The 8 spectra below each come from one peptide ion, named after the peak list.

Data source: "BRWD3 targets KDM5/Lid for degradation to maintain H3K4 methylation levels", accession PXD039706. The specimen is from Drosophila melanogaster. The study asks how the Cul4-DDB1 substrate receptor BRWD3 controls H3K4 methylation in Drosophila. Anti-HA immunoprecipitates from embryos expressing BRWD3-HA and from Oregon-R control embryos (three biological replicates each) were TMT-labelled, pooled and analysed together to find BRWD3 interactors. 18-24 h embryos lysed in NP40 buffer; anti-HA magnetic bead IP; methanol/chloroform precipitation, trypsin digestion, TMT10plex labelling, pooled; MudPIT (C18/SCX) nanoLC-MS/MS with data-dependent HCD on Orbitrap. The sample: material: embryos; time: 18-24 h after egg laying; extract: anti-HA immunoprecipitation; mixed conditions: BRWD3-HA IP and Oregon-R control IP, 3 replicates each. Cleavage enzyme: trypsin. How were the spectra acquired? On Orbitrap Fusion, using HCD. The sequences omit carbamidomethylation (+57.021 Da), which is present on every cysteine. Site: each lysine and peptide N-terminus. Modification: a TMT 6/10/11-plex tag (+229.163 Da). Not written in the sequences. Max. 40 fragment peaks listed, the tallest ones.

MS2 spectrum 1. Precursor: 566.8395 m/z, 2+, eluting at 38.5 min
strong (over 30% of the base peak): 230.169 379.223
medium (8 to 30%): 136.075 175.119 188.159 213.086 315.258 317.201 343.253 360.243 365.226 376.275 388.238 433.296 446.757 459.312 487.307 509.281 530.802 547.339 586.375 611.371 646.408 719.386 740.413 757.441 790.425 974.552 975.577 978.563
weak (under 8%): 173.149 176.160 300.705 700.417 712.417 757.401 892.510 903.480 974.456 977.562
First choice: IAGGNDK, probable
Annotated peaks:
m/z 230.169: tag ion
m/z 315.258: a1
m/z 343.253: b1
m/z 376.275: y1
m/z 719.386: y5
m/z 757.401: b6
m/z 790.425: y6

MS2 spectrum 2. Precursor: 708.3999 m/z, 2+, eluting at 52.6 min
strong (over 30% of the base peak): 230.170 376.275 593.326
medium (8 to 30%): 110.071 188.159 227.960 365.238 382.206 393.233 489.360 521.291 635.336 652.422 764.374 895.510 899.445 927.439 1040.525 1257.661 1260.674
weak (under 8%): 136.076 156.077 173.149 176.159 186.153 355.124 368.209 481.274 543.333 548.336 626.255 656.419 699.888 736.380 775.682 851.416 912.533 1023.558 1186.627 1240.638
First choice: YQNEYIK, confident
Annotated peaks:
m/z 136.076: imm Y
m/z 230.170: tag ion
m/z 365.238: a1
m/z 376.275: y1
m/z 393.233: b1
m/z 489.360: y2
m/z 521.291: b2
m/z 635.336: b3
m/z 652.422: y3
m/z 699.888: parent-NH3++
m/z 736.380: a4
m/z 764.374: b4
m/z 895.510: y5
m/z 899.445: a5
m/z 927.439: b5
m/z 1023.558: y6
m/z 1040.525: b6

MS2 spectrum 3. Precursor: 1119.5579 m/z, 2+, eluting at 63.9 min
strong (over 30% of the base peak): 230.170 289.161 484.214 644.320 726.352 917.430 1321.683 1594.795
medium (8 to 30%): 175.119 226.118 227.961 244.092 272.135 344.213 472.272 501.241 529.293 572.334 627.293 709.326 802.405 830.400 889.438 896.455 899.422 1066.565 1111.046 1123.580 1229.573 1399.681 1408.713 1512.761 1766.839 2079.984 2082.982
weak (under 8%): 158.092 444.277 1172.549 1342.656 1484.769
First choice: NQGDWSPTGGIGLPQPDNR, confident
Annotated peaks:
m/z 158.092: y1-NH3
m/z 175.119: y1
m/z 226.118: int. PQ
m/z 230.170: tag ion
m/z 272.135: y2-NH3
m/z 289.161: y2
m/z 344.213: b1
m/z 444.277: a2
m/z 472.272: b2
m/z 484.214: y4-NH3
m/z 501.241: y4
m/z 529.293: b3
m/z 627.293: b4-NH3
m/z 644.320: b4
m/z 709.326: y6-NH3
m/z 726.352: y6
m/z 802.405: a5
m/z 830.400: b5
m/z 889.438: a6
m/z 896.455: y8
m/z 899.422: b6-H2O
m/z 917.430: b6
m/z 1066.565: y10
m/z 1111.046: parent-NH3++
m/z 1123.580: y11
m/z 1172.549: b9
m/z 1229.573: b10
m/z 1321.683: y13
m/z 1342.656: b11
m/z 1399.681: b12
m/z 1408.713: y14
m/z 1484.769: a13
m/z 1512.761: b13
m/z 1594.795: y15
m/z 1766.839: y17

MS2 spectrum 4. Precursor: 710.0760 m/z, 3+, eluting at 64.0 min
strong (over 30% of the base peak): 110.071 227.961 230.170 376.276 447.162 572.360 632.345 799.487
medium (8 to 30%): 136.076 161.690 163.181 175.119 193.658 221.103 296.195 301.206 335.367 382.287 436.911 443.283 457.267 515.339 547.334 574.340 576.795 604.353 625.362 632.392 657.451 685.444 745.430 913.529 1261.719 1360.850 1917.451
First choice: ALTGINNIDLQNQQK, confident
Annotated peaks:
m/z 230.170: tag ion
m/z 301.206: b1
m/z 376.276: y1
m/z 515.339: b3
m/z 572.360: b4
m/z 632.392: y3
m/z 657.451: a5
m/z 685.444: b5
m/z 799.487: b6
m/z 913.529: b7

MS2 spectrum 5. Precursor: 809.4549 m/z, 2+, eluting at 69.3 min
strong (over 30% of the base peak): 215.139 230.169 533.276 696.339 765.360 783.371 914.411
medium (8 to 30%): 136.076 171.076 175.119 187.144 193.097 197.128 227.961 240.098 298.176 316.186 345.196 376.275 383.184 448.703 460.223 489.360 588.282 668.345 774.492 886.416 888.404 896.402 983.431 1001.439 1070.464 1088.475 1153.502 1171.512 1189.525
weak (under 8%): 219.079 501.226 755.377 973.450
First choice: DDQWNLQIK, probable
Annotated peaks:
m/z 230.169: tag ion
m/z 345.196: b1
m/z 376.275: y1
m/z 460.223: b2
m/z 489.360: y2
m/z 588.282: b3
m/z 888.404: b5

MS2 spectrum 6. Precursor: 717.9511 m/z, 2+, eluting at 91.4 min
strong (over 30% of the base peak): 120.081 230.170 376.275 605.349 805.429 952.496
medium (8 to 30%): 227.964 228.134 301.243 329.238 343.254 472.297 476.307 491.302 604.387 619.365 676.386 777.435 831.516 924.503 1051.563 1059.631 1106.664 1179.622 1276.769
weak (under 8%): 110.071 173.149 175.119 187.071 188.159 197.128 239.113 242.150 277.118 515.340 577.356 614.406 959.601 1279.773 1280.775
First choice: VFEIILDK, confident
Annotated peaks:
m/z 120.081: imm F
m/z 230.170: tag ion
m/z 301.243: a1
m/z 329.238: b1
m/z 376.275: y1
m/z 476.307: b2
m/z 491.302: y2
m/z 577.356: a3
m/z 604.387: y3
m/z 605.349: b3
m/z 831.516: b5
m/z 959.601: y6
m/z 1059.631: b7
m/z 1106.664: y7

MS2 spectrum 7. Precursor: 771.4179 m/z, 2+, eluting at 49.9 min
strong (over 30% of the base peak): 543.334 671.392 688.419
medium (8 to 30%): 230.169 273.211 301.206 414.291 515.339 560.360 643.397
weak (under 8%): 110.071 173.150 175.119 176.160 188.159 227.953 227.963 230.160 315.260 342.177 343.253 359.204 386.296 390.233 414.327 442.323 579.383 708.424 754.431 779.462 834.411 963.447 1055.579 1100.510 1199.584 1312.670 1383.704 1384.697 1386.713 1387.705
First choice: LVHEAFEQPSR, probable
Annotated peaks:
m/z 110.071: imm H
m/z 175.119: y1
m/z 230.169: tag ion
m/z 315.260: a1
m/z 342.177: y3-NH3
m/z 343.253: b1
m/z 359.204: y3
m/z 390.233: b5++
m/z 414.327: a2
m/z 442.323: b2
m/z 579.383: b3
m/z 708.424: b4
m/z 779.462: b5
m/z 834.411: y7
m/z 963.447: y8
m/z 1055.579: b7
m/z 1100.510: y9
m/z 1199.584: y10

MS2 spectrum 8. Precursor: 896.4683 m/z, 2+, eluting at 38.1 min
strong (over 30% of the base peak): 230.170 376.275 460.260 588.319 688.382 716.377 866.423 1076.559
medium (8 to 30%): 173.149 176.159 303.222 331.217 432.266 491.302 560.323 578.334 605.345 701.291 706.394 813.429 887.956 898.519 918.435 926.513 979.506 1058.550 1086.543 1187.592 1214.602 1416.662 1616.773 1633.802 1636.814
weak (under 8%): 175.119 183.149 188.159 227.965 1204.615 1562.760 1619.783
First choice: TEQQPICQSDK, confident
Annotated peaks:
m/z 230.170: tag ion
m/z 303.222: a1
m/z 331.217: b1
m/z 376.275: y1
m/z 432.266: a2
m/z 460.260: b2
m/z 491.302: y2
m/z 560.323: a3
m/z 578.334: y3
m/z 588.319: b3
m/z 688.382: y4-H2O
m/z 701.291: int. PICQSD
m/z 706.394: y4
m/z 716.377: b4
m/z 813.429: b5
m/z 866.423: y5
m/z 887.956: parent-NH3++
m/z 898.519: a6
m/z 926.513: b6
m/z 979.506: y6
m/z 1058.550: y7-H2O
m/z 1076.559: y7
m/z 1086.543: b7
m/z 1187.592: y8-NH3
m/z 1204.615: y8
m/z 1214.602: b8
m/z 1416.662: b10